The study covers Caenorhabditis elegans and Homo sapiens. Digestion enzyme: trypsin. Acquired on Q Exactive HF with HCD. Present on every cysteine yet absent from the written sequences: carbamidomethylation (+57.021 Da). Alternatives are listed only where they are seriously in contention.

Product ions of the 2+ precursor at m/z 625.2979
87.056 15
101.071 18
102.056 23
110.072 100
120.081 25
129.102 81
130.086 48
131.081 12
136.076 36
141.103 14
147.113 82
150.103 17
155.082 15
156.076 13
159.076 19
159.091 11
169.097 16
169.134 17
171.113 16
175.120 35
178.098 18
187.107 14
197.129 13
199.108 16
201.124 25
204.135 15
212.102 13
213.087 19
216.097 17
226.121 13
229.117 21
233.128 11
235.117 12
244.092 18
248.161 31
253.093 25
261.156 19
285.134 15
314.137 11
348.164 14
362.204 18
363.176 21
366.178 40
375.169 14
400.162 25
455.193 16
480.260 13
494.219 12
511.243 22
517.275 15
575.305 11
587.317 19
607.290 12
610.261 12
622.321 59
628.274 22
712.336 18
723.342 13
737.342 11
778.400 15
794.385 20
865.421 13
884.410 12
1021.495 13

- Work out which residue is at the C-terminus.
  Lysine (K).

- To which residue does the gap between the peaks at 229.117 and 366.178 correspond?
  The residue matching the gap of 137.061 is histidine (H), residue mass 137.059.

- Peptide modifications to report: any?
  No modification to report.

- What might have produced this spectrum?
  LDHFDPYNTK [99%]

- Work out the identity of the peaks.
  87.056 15 Imm-N
101.071 18 n/a
102.056 23 n/a
110.072 100 Imm-H
120.081 25 Imm-F
129.102 81 y1-H2O
130.086 48 y1-NH3
131.081 12 n/a
136.076 36 Imm-Y
141.103 14 n/a
147.113 82 y1
150.103 17 n/a
155.082 15 n/a
156.076 13 n/a
159.076 19 n/a
159.091 11 n/a
169.097 16 n/a
169.134 17 n/a
171.113 16 n/a
175.120 35 n/a
178.098 18 n/a
187.107 14 n/a
197.129 13 n/a
199.108 16 n/a
201.124 25 a2
204.135 15 n/a
212.102 13 n/a
213.087 19 internal DP
216.097 17 internal NT
226.121 13 n/a
229.117 21 b2
233.128 11 n/a
235.117 12 n/a
244.092 18 n/a
248.161 31 y2
253.093 25 internal DH
261.156 19 n/a
285.134 15 internal HF
314.137 11 n/a
348.164 14 b3-H2O
362.204 18 y3
363.176 21 n/a
366.178 40 b3
375.169 14 internal PYN
400.162 25 internal DHF
455.193 16 n/a
480.260 13 n/a
494.219 12 n/a
511.243 22 y8 2+
517.275 15 n/a
575.305 11 n/a
587.317 19 n/a
607.290 12 n/a
610.261 12 b5-H2O
622.321 59 y5
628.274 22 b5
712.336 18 n/a
723.342 13 n/a
737.342 11 y6
778.400 15 n/a
794.385 20 n/a
865.421 13 n/a
884.410 12 y7
1021.495 13 n/a

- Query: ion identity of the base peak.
  The ion Imm-H accounts for m/z 110.072: the immonium ion of histidine.

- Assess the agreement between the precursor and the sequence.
  The error is +3.0 ppm, given a calculated m/z of 625.2960.

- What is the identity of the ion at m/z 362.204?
  m/z 362.204 is y3: the last 3 residues (NTK), charge 1+.

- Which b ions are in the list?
  b2, b3 and b5.